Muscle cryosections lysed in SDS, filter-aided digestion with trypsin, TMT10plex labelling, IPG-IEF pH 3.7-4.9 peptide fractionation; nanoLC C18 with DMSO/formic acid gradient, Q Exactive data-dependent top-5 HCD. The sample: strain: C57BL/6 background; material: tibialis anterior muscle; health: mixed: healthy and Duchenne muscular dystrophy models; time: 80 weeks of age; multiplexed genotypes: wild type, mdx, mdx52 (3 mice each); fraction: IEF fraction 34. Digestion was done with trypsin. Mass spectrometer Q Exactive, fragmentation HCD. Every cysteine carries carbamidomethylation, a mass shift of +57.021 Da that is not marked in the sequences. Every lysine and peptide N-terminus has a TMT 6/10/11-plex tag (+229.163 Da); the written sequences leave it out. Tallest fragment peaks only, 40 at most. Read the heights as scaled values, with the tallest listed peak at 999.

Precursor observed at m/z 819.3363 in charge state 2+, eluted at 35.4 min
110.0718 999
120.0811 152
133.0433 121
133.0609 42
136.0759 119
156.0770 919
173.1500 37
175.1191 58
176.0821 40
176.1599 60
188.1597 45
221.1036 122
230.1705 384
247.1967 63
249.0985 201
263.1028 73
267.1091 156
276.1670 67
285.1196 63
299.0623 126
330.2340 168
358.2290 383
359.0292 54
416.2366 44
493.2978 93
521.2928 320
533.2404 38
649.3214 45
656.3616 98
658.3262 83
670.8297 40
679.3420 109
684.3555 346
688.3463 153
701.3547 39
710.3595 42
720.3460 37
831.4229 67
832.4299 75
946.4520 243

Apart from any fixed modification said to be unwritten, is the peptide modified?
No modification to report.

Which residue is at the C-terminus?
H, that is, histidine.

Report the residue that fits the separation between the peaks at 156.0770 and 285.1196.
Gap of 129.0426 observed, consistent with residue mass 129.0426 for glutamate (E).

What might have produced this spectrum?
QYYFDCSCEH
Estimated probability: 99%

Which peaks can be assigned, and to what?
110.0718 Imm-H | 120.0811 Imm-F | 133.0433 Imm-C(cam) | 136.0759 Imm-Y | 156.0770 y1 | 230.1705 tag ion | 263.1028 FD internal | 267.1091 y2-H2O | 285.1196 y2 | 330.2340 a1 | 358.2290 b1 | 493.2978 a2 | 521.2928 b2 | 656.3616 a3 | 684.3555 b3 | 831.4229 b4 | 946.4520 b5

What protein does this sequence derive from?
Histone-lysine N-methyltransferase Smyd1 (Smyd1, P97443), residues 269 to 278.

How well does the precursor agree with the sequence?
The calculated m/z comes out at 819.3317, for an error of +5.6 ppm.